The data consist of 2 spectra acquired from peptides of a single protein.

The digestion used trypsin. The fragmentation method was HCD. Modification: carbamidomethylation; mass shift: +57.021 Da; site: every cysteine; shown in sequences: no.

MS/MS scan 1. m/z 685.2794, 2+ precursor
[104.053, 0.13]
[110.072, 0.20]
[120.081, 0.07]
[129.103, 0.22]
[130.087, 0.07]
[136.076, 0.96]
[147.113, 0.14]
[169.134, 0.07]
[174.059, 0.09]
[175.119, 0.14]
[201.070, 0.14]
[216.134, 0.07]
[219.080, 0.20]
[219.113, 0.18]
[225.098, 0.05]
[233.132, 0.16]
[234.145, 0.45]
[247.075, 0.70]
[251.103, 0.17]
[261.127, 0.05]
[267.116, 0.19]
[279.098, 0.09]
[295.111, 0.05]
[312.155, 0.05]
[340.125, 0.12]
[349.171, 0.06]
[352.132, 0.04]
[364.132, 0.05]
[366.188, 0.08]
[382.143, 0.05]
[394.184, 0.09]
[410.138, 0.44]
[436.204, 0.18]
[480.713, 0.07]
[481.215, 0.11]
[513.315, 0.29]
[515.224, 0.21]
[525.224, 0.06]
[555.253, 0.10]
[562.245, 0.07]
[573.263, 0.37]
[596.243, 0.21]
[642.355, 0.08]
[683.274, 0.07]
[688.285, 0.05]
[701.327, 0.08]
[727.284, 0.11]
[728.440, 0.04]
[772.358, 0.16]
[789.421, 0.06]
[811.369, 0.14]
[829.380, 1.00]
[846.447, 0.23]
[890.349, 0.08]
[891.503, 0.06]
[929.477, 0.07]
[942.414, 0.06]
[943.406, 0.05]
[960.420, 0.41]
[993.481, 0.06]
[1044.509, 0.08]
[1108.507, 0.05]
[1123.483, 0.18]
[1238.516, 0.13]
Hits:
#1 MDYMGAQHSDSK (confidence 0.99)
Assigned peaks:
[104.053, 0.13] (imm. M)
[110.072, 0.20] (imm. H)
[120.081, 0.07] (unknown)
[129.103, 0.22] (y1-18)
[130.087, 0.07] (y1-17)
[136.076, 0.96] (imm. Y)
[147.113, 0.14] (y1)
[169.134, 0.07] (unknown)
[174.059, 0.09] (unknown)
[175.119, 0.14] (unknown)
[201.070, 0.14] (unknown)
[216.134, 0.07] (y2-18)
[219.080, 0.20] (a2)
[219.113, 0.18] (unknown)
[225.098, 0.05] (internal HS)
[233.132, 0.16] (unknown)
[234.145, 0.45] (y2)
[247.075, 0.70] (b2)
[251.103, 0.17] (internal DY-28)
[261.127, 0.05] (unknown)
[267.116, 0.19] (internal YM-28)
[279.098, 0.09] (internal DY)
[295.111, 0.05] (internal YM)
[312.155, 0.05] (unknown)
[340.125, 0.12] (internal HSD)
[349.171, 0.06] (y3)
[352.132, 0.04] (internal YMG)
[364.132, 0.05] (unknown)
[366.188, 0.08] (unknown)
[382.143, 0.05] (a3)
[394.184, 0.09] (internal GAQH)
[410.138, 0.44] (b3)
[436.204, 0.18] (y4)
[480.713, 0.07] (y9(2+))
[481.215, 0.11] (unknown)
[513.315, 0.29] (unknown)
[515.224, 0.21] (unknown)
[525.224, 0.06] (unknown)
[555.253, 0.10] (y5-18)
[562.245, 0.07] (y10(2+))
[573.263, 0.37] (y5)
[596.243, 0.21] (unknown)
[642.355, 0.08] (unknown)
[683.274, 0.07] (unknown)
[688.285, 0.05] (unknown)
[701.327, 0.08] (y6)
[727.284, 0.11] (unknown)
[728.440, 0.04] (unknown)
[772.358, 0.16] (y7)
[789.421, 0.06] (unknown)
[811.369, 0.14] (y8-18)
[829.380, 1.00] (y8)
[846.447, 0.23] (unknown)
[890.349, 0.08] (unknown)
[891.503, 0.06] (unknown)
[929.477, 0.07] (unknown)
[942.414, 0.06] (y9-18)
[943.406, 0.05] (unknown)
[960.420, 0.41] (y9)
[993.481, 0.06] (unknown)
[1044.509, 0.08] (unknown)
[1108.507, 0.05] (unknown)
[1123.483, 0.18] (y10)
[1238.516, 0.13] (y11)

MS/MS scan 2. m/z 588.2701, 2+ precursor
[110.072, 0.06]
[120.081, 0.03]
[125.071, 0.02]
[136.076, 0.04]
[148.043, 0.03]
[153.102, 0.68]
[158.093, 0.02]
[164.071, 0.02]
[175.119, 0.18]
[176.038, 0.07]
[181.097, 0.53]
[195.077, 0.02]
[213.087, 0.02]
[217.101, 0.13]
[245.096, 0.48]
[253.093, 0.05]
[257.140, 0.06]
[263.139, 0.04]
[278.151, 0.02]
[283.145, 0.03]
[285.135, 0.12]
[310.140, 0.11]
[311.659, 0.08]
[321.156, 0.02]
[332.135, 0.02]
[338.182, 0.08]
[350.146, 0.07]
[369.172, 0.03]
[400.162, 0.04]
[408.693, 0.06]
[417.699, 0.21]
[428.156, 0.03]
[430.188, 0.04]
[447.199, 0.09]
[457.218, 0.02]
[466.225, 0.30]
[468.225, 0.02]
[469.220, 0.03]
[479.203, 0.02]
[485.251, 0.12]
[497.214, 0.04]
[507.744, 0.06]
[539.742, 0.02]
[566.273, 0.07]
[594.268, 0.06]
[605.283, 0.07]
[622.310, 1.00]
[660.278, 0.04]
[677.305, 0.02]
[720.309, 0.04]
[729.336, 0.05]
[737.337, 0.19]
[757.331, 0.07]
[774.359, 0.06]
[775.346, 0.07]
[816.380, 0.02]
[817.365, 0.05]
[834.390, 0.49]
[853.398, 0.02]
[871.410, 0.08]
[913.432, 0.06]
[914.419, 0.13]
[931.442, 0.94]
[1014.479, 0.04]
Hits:
#1 PM[+15.9949]PPDHFYR (confidence 0.99)
Assigned peaks:
[110.072, 0.06] (imm. H)
[120.081, 0.03] (imm. F)
[125.071, 0.02] (unknown)
[136.076, 0.04] (imm. Y)
[148.043, 0.03] (unknown)
[153.102, 0.68] (unknown)
[158.093, 0.02] (y1-17)
[164.071, 0.02] (unknown)
[175.119, 0.18] (y1)
[176.038, 0.07] (unknown)
[181.097, 0.53] (b2-64)
[195.077, 0.02] (unknown)
[213.087, 0.02] (internal PD)
[217.101, 0.13] (a2)
[245.096, 0.48] (b2)
[253.093, 0.05] (internal DH)
[257.140, 0.06] (internal HF-28)
[263.139, 0.04] (unknown)
[278.151, 0.02] (b3-64)
[283.145, 0.03] (unknown)
[285.135, 0.12] (internal HF)
[310.140, 0.11] (internal PPD)
[311.659, 0.08] (y4(2+))
[321.156, 0.02] (y2-17)
[332.135, 0.02] (unknown)
[338.182, 0.08] (y2)
[350.146, 0.07] (internal PDH)
[369.172, 0.03] (y5(2+))
[400.162, 0.04] (internal DHF)
[408.693, 0.06] (y6-18(2+))
[417.699, 0.21] (y6(2+))
[428.156, 0.03] (unknown)
[430.188, 0.04] (unknown)
[447.199, 0.09] (internal PPDH)
[457.218, 0.02] (y7-18(2+))
[466.225, 0.30] (y7(2+))
[468.225, 0.02] (y3-17)
[469.220, 0.03] (unknown)
[479.203, 0.02] (unknown)
[485.251, 0.12] (y3)
[497.214, 0.04] (internal PDHF)
[507.744, 0.06] (y8-64(2+))
[539.742, 0.02] (y8(2+))
[566.273, 0.07] (unknown)
[594.268, 0.06] (internal PPDHF)
[605.283, 0.07] (y4-17)
[622.310, 1.00] (y4)
[660.278, 0.04] (internal PDHFY)
[677.305, 0.02] (unknown)
[720.309, 0.04] (y5-17)
[729.336, 0.05] (unknown)
[737.337, 0.19] (y5)
[757.331, 0.07] (internal PPDHFY)
[774.359, 0.06] (b7-64)
[775.346, 0.07] (unknown)
[816.380, 0.02] (y6-18)
[817.365, 0.05] (y6-17)
[834.390, 0.49] (y6)
[853.398, 0.02] (unknown)
[871.410, 0.08] (unknown)
[913.432, 0.06] (y7-18)
[914.419, 0.13] (y7-17)
[931.442, 0.94] (y7)
[1014.479, 0.04] (y8-64)

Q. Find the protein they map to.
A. Ribosomal oxygenase 1 (RIOX1, Q9H6W3, Homo sapiens).

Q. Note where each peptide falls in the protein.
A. PMPPDHFYR (212-220), MDYMGAQHSDSK (459-470).

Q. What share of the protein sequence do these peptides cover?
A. 3% of the sequence (21 out of 641 residues).